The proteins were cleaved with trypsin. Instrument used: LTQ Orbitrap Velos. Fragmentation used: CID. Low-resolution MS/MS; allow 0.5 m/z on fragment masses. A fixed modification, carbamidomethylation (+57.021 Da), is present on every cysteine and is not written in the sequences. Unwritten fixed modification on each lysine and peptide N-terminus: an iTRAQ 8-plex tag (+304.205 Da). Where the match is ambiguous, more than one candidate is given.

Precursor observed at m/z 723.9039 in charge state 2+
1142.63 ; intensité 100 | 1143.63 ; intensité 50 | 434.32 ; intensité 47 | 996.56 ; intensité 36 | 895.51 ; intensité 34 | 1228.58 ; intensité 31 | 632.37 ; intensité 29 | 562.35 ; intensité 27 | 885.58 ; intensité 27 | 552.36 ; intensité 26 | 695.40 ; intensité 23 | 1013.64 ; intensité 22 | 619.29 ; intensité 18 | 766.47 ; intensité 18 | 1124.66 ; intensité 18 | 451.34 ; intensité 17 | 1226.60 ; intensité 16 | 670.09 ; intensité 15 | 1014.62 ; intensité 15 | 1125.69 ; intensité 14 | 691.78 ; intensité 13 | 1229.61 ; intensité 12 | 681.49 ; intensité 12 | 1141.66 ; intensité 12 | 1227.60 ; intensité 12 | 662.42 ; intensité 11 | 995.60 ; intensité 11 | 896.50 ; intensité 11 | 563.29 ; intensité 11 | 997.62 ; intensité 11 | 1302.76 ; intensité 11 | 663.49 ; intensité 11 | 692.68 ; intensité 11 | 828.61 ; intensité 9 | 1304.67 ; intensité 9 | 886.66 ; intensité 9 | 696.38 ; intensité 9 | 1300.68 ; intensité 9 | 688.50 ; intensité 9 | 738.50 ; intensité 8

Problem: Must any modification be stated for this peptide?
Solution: No modification to report.

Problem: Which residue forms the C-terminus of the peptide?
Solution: Lysine [K].

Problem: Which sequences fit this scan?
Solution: EQGFETK - confident, 99%

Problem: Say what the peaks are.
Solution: y1 +K at 451.34; y2 +T at 552.36; y3 +E at 681.49; y4 +F at 828.61; y5 +G at 885.58; y6 +Q at 1013.64; b1 +E at 434.32; b2 +Q at 562.35; b3 +G at 619.29; b4 +F at 766.47; b5 +E at 895.51; b6 +T at 996.56; y6-H2O at 995.60; a4 at 738.50; b2 13C at 563.29; y5 13C at 886.66; b5 13C at 896.50; b6 13C at 997.62; y6 13C at 1014.62

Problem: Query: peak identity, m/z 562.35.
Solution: Peak m/z 562.35 -> b2: the first 2 residues (EQ), charge 1+.

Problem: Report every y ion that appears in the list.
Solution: y1, y2, y3, y4, y5 and y6.

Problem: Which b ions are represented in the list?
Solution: b1, b2, b3, b4, b5 and b6.

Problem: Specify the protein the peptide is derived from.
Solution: Adenosine kinase (Adk, Q64640, Rattus norvegicus), residues 249 to 255.